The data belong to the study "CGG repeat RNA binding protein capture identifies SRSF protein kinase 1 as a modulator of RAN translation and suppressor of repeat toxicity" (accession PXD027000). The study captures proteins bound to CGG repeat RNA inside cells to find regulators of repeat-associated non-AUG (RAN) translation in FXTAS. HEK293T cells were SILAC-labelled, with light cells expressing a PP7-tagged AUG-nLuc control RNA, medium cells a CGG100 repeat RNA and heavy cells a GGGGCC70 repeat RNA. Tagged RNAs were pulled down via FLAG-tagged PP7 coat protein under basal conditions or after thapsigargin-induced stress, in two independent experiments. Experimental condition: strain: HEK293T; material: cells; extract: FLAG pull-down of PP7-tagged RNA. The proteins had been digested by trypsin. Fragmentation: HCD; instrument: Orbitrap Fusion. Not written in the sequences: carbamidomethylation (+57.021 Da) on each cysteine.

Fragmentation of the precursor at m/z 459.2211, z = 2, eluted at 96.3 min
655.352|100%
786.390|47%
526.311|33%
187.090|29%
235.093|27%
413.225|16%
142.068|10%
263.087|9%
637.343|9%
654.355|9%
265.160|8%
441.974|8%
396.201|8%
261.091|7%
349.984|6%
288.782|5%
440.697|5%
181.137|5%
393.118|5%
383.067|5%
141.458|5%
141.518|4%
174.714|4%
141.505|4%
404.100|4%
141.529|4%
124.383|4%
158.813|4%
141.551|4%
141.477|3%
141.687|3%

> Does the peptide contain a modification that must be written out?
Yes: a heavy SILAC label on R7.

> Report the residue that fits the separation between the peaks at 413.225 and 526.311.
The residue matching the gap of 113.086 is leucine or isoleucine (L/I), residue mass 113.084.

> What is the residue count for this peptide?
Peptide length = 7 residues.

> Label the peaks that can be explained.
* 181.137 = y1 +R(+6.02)
* 413.225 = y3 +MT
* 526.311 = y4 +I
* 655.352 = y5 +E
* 786.390 = y6 +M
* 263.087 = b2 +MM
* 265.160 = y2-NH3
* 396.201 = y3-NH3
* 637.343 = y5-H2O
* 235.093 = a2
* 261.091 = internal ME

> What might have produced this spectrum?
MMEIMTR(+6.02), probability 99%